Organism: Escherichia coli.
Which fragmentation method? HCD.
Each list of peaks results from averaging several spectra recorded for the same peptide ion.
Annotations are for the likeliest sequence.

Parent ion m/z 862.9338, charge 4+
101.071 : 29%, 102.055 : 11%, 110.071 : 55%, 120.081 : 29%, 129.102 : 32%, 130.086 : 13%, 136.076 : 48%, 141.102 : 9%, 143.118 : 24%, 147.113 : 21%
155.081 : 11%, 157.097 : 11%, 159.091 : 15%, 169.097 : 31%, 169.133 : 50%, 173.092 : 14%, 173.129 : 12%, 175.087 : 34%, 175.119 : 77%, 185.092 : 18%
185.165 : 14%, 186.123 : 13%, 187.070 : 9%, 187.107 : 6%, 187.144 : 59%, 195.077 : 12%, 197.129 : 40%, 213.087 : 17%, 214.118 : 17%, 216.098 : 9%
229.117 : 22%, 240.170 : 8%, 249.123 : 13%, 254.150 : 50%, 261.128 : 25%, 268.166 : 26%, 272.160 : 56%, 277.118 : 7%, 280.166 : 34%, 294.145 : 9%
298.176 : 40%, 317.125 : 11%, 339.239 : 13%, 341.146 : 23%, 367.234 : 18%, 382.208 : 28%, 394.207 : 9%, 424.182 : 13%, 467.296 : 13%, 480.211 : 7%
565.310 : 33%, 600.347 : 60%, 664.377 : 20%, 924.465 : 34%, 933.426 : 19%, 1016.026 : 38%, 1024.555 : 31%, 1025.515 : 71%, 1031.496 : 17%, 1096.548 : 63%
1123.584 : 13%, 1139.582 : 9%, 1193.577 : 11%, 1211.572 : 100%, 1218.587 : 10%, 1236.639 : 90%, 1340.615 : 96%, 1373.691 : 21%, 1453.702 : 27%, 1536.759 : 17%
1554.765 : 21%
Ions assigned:
101.07	imm. Q
102.06	a1
110.07	imm. H
136.08	imm. Y
175.12	y1
186.12	y3-18^2
213.09	b2-18
254.15	internal GLT-18
268.17	internal PAV
272.16	internal GLT
280.17	internal PVT-18
298.18	internal PVT
341.15	b3-18
382.21	internal PAVN
600.35	y6
1016.03	y19^2
1024.56	y10
1139.58	y11
1236.64	y12
1373.69	y13
1536.76	y14
Potential peptides:
- ETQTNYGVN(+0.98)PVTLPAVNIYHPDSSIHPGGLTR (confidence 45%)
- ETQTN(+0.98)YGVNPVTLPAVNIYHPDSSIHPGGLTR (confidence 40%)
- ETQTNYGVNPVTLPAVN(+0.98)IYHPDSSIHPGGLTR (confidence 5%)
Protein match: Catecholate siderophore receptor Fiu (fiu, P75780); Protein positions: 403-434